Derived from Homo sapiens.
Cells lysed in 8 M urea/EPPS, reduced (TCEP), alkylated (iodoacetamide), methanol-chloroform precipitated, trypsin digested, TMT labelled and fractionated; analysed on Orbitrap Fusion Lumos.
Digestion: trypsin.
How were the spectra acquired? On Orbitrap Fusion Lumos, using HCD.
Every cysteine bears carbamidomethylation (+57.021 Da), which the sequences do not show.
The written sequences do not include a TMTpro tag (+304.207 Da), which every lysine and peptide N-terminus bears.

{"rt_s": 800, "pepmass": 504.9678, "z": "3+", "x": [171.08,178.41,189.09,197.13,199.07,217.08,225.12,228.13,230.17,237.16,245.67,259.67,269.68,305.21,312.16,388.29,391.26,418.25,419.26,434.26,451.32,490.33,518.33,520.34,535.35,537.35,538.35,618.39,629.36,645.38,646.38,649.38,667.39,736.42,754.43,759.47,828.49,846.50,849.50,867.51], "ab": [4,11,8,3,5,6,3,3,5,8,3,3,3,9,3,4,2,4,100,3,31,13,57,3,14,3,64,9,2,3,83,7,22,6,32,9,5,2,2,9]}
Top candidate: NVQLSESK
Estimated confidence: confident
Alternative assignments: -
Modified residues: only the fixed ones; Theoretical neutral mass: 1511.8805 Da; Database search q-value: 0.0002; Organism: Homo sapiens; Order not fixed by the main ion series: none
Matched peaks:
419.26  b1
646.38  b3
538.35  y2
518.33  b2
754.43  y4
451.32  y1
667.39  y3
490.33  a2
759.47  b4
618.39  a3
867.51  y5
305.21  intact tag
189.09  internal SE-CO
649.38  y3-H2O
736.42  y4-H2O
217.08  internal SE
199.07  internal SE-H2O
828.49  b5-H2O
269.68  y2++
228.13  internal VQ
434.26  y5++
520.34  y2-H2O
629.36  b3-NH3
391.26  a1
849.50  y5-H2O
846.50  b5